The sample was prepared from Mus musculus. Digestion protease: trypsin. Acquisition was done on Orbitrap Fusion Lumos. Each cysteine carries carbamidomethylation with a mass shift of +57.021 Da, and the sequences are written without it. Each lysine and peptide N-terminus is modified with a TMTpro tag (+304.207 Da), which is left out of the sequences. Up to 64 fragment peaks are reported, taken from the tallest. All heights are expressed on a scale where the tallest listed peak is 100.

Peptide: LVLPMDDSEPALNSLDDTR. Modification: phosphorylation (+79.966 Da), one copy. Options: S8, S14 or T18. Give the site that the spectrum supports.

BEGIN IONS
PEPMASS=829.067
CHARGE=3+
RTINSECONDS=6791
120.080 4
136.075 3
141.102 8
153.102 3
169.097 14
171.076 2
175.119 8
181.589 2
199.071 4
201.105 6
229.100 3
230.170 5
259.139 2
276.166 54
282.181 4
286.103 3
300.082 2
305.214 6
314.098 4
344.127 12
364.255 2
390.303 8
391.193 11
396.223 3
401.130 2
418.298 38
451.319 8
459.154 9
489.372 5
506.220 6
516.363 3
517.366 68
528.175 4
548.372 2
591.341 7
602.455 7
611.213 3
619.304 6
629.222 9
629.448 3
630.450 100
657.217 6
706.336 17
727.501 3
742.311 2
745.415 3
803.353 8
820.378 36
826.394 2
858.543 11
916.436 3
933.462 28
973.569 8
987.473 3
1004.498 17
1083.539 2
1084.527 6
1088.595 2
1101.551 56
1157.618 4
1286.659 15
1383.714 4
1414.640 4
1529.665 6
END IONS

The modification sits at S8, so the peptide is LVLPMDDS[+79.9663]EPALNSLDDTR. Placement on S8 fits y7 at 820.378, y8 at 933.462 and y10 at 1101.551; placement on S14 does not. S8 fits y2 at 276.166, y7 at 820.378 and y10 at 1101.551; the alternative, T18, fails to.

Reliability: very high
What each peak is: 141.102 (internal PA-CO) | 169.097 (internal PA) | 175.119 (y1) | 201.105 (internal PM-CO) | 229.100 (internal PM) | 259.139 (y2-NH3) | 276.166 (y2) | 282.181 (internal PAL) | 305.214 (intact tag) | 344.127 (internal PMD) | 390.303 (a1) | 391.193 (y3) | 396.223 (internal PALN) | 418.298 (b1) | 459.154 (internal PMDD) | 489.372 (a2) | 506.220 (y4) | 517.366 (b2) | 602.455 (a3) | 619.304 (y5) | 630.450 (b3) | 706.336 (y6) | 727.501 (b4) | 803.353 (y7-NH3) | 820.378 (y7) | 858.543 (b5) | 916.436 (y8-NH3) | 933.462 (y8) | 973.569 (b6) | 987.473 (y9-NH3) | 1004.498 (y9) | 1083.539 (y10-H2O) | 1084.527 (y10-NH3) | 1088.595 (b7) | 1101.551 (y10) | 1157.618 (b8-H3PO4) | 1286.659 (b9-H3PO4) | 1383.714 (b10-H3PO4) | 1414.640 (y13-H3PO4) | 1529.665 (y14-H3PO4)